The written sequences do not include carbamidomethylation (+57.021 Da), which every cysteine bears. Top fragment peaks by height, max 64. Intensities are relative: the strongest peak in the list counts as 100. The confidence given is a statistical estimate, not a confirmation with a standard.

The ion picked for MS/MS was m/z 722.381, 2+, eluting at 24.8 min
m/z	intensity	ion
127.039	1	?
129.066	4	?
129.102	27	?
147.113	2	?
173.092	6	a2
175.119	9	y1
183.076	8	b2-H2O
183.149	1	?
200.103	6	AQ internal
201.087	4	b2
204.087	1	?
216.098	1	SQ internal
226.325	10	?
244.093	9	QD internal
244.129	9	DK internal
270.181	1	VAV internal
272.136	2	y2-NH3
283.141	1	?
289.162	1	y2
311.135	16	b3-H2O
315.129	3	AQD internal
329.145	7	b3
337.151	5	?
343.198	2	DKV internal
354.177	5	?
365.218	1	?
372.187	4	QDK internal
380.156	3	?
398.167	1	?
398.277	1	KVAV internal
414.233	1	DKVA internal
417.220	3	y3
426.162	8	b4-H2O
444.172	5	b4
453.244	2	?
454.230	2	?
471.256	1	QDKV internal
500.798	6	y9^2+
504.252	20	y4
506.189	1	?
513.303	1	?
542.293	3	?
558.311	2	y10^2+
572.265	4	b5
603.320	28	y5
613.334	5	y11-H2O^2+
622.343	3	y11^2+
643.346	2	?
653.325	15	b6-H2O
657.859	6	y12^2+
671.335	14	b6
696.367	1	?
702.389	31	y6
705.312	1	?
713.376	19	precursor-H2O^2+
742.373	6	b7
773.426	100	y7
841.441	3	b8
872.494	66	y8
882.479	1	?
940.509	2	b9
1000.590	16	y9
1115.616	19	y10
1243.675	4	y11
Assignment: EAQDKVAVVSQNR (very high, 99%)
Mods: none
Monoisotopic mass: 1442.7478 Da
Bonds covered: 12 of 12
Stretches of unproven order: none

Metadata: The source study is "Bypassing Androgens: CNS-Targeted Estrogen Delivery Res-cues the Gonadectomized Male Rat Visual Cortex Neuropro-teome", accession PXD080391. The sample was obtained from Rattus norvegicus. Recorded for this sample: strain: Brown Norway; material: visual cortex. Peptides were generated by digestion with trypsin. Instrument of acquisition: Orbitrap Exploris 480.